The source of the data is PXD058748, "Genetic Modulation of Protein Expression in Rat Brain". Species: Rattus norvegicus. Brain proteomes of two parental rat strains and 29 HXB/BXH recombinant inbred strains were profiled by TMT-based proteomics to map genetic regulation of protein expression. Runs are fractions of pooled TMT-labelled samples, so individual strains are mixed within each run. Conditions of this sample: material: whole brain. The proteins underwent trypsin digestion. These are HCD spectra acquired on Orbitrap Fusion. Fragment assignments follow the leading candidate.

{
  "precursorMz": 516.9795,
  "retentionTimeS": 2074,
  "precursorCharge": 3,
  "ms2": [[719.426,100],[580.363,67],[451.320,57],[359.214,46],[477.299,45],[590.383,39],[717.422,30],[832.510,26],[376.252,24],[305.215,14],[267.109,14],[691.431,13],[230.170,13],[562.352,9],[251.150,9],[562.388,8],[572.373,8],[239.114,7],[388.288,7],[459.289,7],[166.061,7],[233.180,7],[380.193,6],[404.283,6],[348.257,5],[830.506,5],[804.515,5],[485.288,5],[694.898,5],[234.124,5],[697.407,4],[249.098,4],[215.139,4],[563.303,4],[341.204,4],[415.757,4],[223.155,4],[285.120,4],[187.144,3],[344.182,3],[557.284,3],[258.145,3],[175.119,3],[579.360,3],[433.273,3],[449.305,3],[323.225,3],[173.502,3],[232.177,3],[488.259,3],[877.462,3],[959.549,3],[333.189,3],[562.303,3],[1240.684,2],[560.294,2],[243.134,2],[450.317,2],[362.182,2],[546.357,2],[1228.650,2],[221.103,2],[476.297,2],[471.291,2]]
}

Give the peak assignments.
| m/z | ion |
|---|---|
| 451.320 | y(1) |
| 580.363 | y(2) |
| 717.422 | y(3) |
| 359.214 | y(3)++ |
| 830.506 | y(4) |
| 415.757 | y(4)++ |
| 959.549 | y(5) |
| 376.252 | b(1) |
| 477.299 | b(2) |
| 590.383 | b(3) |
| 719.426 | b(4) |
| 832.510 | b(5) |
| 485.288 | b(6)++ |
| 562.352 | y(2)-H2O |
| 459.289 | b(2)-H2O |
| 572.373 | b(3)-H2O |
| 348.257 | a(1) |
| 449.305 | a(2) |
| 562.388 | a(3) |
| 691.431 | a(4) |
| 804.515 | a(5) |
| 187.144 | int TI-CO |
| 215.139 | int TI |
| 223.155 | int IH-CO |
| 239.114 | int HE-CO |
| 243.134 | int IE |
| 249.098 | int HE-H2O |
| 251.150 | int IH |
| 267.109 | int HE |
| 344.182 | int TIE |
| 362.182 | int EIH-H2O |
| 380.193 | int EIH |
| 305.215 | intact tag |

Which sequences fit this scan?
1. (+304.21)-ATIEIHEK(+304.21) (very strong)

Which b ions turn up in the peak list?
b1, b2, b3, b4, b5 and b6.

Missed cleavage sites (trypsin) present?
None.

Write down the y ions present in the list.
y1, y2, y3, y4 and y5.